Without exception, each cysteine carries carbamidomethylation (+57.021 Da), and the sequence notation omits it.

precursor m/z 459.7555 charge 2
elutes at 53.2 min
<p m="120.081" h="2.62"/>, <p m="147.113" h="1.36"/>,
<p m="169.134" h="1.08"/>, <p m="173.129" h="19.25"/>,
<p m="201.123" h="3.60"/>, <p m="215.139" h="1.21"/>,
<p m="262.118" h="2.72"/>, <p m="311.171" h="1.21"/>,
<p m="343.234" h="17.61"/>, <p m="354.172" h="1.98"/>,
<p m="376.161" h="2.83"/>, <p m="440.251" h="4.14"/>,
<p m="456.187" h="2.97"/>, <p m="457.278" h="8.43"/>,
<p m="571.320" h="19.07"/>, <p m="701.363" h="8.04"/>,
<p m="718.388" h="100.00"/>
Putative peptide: SLFNNPVK (0.99)
Chemical formula: C42H67N11O12
Explained intensity: 96%
Cleavages seen: 5 of 7
Protein match: Asporin (ASPN, Q9BXN1)
Species: Homo sapiens
Observed mass: 917.496 Da
Peptide ends: one end was not made by the enzyme
Order taken from the database: S1-L2, P6-V7
Annotation:
<p m="120.081" h="2.62"/> immonium F, <p m="147.113" h="1.36"/> y1,
<p m="169.134" h="1.08"/> ?, <p m="173.129" h="19.25"/> a2,
<p m="201.123" h="3.60"/> b2, <p m="215.139" h="1.21"/> ?,
<p m="262.118" h="2.72"/> FN internal, <p m="311.171" h="1.21"/> NPV internal,
<p m="343.234" h="17.61"/> y3, <p m="354.172" h="1.98"/> ?,
<p m="376.161" h="2.83"/> FNN internal, <p m="440.251" h="4.14"/> y4-17,
<p m="456.187" h="2.97"/> ?, <p m="457.278" h="8.43"/> y4,
<p m="571.320" h="19.07"/> y5, <p m="701.363" h="8.04"/> y6-17,
<p m="718.388" h="100.00"/> y6

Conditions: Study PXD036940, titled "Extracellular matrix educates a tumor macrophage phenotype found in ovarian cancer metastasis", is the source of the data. The origin of the sample is Homo sapiens. Recorded for this sample: clinical group: ovarian cancer metastasis; extract: ECM enrichment, urea solubilization, trypsin digest. The proteins were cleaved with trypsin. The spectra were recorded on Q Exactive.